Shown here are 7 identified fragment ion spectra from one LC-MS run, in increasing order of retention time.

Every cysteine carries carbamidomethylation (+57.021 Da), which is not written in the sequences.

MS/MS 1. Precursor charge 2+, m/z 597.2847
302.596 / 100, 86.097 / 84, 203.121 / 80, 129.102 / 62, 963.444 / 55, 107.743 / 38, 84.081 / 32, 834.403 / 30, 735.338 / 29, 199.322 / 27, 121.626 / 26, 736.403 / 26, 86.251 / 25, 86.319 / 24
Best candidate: MVEVCGTIER
Estimated confidence: highly likely
Other contenders: -
Precursor error: -2.7 ppm | Explained intensity: 44% | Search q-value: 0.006 | Order not shown by the fragments: M1-V2, C5-R10
Interpreted peaks: 86.097 immonium L/I | 203.121 a2 | 963.444 y8 | 834.403 y7 | 735.338 y6

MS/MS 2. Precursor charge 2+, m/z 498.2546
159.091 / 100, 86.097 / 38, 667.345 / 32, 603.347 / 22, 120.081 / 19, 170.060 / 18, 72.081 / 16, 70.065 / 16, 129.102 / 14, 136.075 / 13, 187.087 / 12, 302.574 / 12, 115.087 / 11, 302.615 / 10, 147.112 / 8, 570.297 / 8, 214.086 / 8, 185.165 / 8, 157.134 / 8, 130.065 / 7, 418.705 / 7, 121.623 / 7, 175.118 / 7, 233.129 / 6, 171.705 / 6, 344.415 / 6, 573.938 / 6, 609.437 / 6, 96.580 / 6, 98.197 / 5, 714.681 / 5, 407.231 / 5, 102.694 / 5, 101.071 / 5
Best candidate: AAWPYM(ox)LK
Estimated confidence: highly likely
Other contenders: -
Precursor error: +0.0 ppm | Explained intensity: 59% | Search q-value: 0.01 | Order not shown by the fragments: A1-W3, M6-L7
Interpreted peaks: 159.091 immonium W | 86.097 immonium L/I | 667.345 y5 | 603.347 y5-CH4SO | 70.065 immonium P | 129.102 y1-H2O | 136.075 immonium Y | 115.087 a2 | 147.112 y1 | 570.297 y4 | 418.705 y6-NH3^2+ | 407.231 y3

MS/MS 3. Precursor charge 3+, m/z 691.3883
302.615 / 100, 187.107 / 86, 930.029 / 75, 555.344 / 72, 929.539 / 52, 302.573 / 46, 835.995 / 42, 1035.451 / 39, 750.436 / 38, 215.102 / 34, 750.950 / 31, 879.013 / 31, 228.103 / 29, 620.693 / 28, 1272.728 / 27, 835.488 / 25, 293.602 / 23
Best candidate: DVTSGIFKDIPRNELVIR
Estimated confidence: highly likely
Other contenders: -
Precursor error: +0.2 ppm | Explained intensity: 49% | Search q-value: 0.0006 | Order not shown by the fragments: D1-V2, G5-I6, F7-D9, I10-R18
Interpreted peaks: 187.107 a2 | 555.344 y9^2+ | 929.539 y16^2+ | 835.995 y14^2+ iso1 | 750.436 y12^2+ | 215.102 b2 | 879.013 y15^2+ | 835.488 y14^2+

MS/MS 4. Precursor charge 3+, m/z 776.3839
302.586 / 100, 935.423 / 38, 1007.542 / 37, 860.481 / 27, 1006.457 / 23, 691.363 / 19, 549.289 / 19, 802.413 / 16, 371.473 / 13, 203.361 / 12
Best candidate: KGLVEYLGFADQADEAADSLSK
Estimated confidence: highly likely
Other contenders: -
Precursor error: -1.3 ppm | Explained intensity: 54% | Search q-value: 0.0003 | Order not shown by the fragments: K1-G8, A10-Q12, D14-E15, D18-K22
Interpreted peaks: 935.423 y9 | 1007.542 b9 | 860.481 b8 | 1006.457 y10 | 691.363 y7 | 549.289 y5

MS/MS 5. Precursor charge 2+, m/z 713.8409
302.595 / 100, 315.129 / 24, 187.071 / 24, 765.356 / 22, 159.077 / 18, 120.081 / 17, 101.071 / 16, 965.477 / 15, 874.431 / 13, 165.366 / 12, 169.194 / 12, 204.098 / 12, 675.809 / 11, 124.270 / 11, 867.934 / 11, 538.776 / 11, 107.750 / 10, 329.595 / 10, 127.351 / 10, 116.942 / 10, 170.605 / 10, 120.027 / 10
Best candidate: DAQFSLGNNFWK
Estimated confidence: highly likely
Other contenders: -
Precursor error: -0.3 ppm | Explained intensity: 35% | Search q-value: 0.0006 | Order not shown by the fragments: D1-A2, S5-L6, G7-K12
Interpreted peaks: 315.129 b3 | 187.071 b2 | 765.356 y6 | 159.077 a2 | 120.081 immonium F | 101.071 immonium Q | 965.477 y8

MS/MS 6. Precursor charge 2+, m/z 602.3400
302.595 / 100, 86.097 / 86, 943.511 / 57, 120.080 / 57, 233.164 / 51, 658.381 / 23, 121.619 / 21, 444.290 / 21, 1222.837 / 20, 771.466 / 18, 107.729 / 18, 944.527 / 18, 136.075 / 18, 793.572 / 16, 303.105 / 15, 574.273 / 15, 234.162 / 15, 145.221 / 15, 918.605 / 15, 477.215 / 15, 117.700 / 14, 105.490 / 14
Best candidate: IFGDLVDIGVR
Estimated confidence: highly likely
Other contenders: -
Precursor error: -0.4 ppm | Explained intensity: 49% | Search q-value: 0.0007 | Order not shown by the fragments: I1-F2, G3-D4, V6-D7, I8-R11
Interpreted peaks: 86.097 immonium L/I | 943.511 y9 | 120.080 immonium F | 233.164 a2 | 658.381 y6 | 444.290 y4 | 771.466 y7

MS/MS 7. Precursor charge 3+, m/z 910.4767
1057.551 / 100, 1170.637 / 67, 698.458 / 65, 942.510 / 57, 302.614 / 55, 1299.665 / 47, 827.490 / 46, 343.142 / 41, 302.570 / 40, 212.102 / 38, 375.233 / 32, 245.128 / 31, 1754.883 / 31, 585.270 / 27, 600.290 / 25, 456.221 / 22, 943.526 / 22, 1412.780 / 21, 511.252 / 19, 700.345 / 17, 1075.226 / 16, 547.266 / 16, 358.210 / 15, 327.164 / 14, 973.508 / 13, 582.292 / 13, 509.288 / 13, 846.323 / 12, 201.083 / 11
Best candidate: TTASSVAPFIPNMLEIDDEPLITVR
Estimated confidence: highly likely
Other contenders: -
Precursor error: +3.3 ppm | Explained intensity: 75% | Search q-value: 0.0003 | Order not shown by the fragments: T1-V6, A7-I10, P11-M13, P20-I22, T23-R25
Interpreted peaks: 1057.551 y9 | 1170.637 y10 | 698.458 y6 | 942.510 y8 | 1299.665 y11 | 827.490 y7 | 343.142 int PNM | 212.102 int PN | 375.233 y3 | 245.128 int PF | 1754.883 y15 | 585.270 int PNMLE | 600.290 b7-H2O | 456.221 int IPNM | 1412.780 y12 | 700.345 int PFIPNM | 547.266 b6 | 358.210 y3-NH3

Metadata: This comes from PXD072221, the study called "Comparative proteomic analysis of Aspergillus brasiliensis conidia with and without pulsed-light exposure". Biological source: Aspergillus brasiliensis CBS 101740. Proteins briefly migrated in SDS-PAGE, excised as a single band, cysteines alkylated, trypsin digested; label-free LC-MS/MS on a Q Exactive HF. Sample details: strain: CBS 101740; material: conidia; treatment: untreated control; dose: 0 J/cm2. Proteolysis was carried out with trypsin. Recorded on Q Exactive HF.